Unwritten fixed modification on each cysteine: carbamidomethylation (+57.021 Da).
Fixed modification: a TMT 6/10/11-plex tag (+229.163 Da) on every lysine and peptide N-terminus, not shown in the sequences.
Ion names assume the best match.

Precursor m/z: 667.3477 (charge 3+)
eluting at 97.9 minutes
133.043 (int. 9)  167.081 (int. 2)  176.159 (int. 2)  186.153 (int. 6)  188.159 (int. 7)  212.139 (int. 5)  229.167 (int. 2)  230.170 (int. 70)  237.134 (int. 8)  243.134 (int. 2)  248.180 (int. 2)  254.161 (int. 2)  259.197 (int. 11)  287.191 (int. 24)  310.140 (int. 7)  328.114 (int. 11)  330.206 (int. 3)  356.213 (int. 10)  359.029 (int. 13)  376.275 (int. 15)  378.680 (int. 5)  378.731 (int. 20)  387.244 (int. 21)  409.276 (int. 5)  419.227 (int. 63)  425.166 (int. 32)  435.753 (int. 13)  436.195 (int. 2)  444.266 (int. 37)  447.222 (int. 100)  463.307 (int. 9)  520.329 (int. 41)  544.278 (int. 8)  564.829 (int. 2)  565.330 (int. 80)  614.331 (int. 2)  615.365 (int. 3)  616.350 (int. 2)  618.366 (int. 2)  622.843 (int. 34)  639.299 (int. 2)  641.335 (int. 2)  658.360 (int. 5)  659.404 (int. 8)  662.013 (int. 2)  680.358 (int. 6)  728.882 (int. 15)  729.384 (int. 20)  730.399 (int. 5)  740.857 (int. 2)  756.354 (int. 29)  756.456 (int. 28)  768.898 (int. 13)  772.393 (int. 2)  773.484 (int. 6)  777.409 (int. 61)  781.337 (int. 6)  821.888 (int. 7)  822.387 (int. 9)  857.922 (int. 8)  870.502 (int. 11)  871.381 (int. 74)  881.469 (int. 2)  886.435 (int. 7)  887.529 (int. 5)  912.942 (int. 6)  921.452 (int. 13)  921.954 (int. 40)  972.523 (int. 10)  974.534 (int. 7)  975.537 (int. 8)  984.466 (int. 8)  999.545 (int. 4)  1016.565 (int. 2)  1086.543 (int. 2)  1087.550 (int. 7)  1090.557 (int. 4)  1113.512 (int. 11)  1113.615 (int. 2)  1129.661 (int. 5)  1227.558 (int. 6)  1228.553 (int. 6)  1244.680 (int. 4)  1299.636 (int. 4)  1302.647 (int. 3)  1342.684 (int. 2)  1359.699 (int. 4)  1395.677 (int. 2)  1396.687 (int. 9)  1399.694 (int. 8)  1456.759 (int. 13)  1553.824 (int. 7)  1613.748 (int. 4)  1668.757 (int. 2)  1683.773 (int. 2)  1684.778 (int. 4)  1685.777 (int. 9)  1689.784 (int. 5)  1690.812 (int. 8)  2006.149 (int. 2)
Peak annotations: 376.28 = y1 +K, 463.31 = y2 +S, 520.33 = y3 +G, 773.48 = y5 +PR, 387.24 = y5++, 887.53 = y6 +N, 444.27 = y6++, 1016.57 = y7 +E, 1129.66 = y8 +I, 565.33 = y8++, 1244.68 = y9 +D, 622.84 = y9++, 1359.70 = y10 +D, 680.36 = y10++, 1456.76 = y11 +P, 728.88 = y11++, 1553.82 = y12 +P, 777.41 = y12++, 287.19 = b1 +G, 447.22 = b2 +C, 544.28 = b3 +P, 756.35 = b5 +PD, 871.38 = b6 +D, 984.47 = b7 +I, 1113.51 = b8 +E, 1227.56 = b9 +N, 740.86 = b11++ +PR, 659.40 = y4-NH3, 330.21 = y4-NH3++, 756.46 = y5-NH3, 378.73 = y5-NH3++, 870.50 = y6-NH3, 435.75 = y6-NH3++, 999.55 = y7-NH3, 614.33 = y9-NH3++, 1342.68 = y10-NH3, 768.90 = y12-NH3++, 259.20 = a1, 419.23 = a2, 243.13 = internal IE, 254.16 = internal PR, 310.14 = internal PPD, 328.11 = internal PDD, 425.17 = internal PPDD, 133.04 = imm. C(cam), 230.17 = intact tag, 729.38 = y11++ isotope, 1228.55 = b9 isotope
Call: GCPPDDIENPRGSK (almost certain, 99%)
Modifications: only the fixed ones; Theoretical neutral mass: 1999.0199 Da; Precursor mass error: +0.7 ppm; Matched intensity: 76%; Species: Homo sapiens; Neutral mass: 1999.021 Da; Residues whose order the peaks leave open: P10-R11

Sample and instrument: In terms of species, the sample is from Homo sapiens. Experimental condition: material: lung tissue; clinical group: never-smoker lung adenocarcinoma without EGFR or ALK alteration; extract: tryptic peptides, high-pH reversed-phase fraction, global proteome; fraction: 22. The peptides come from proteins digested with trypsin. Recorded with HCD fragmentation (instrument: Q Exactive).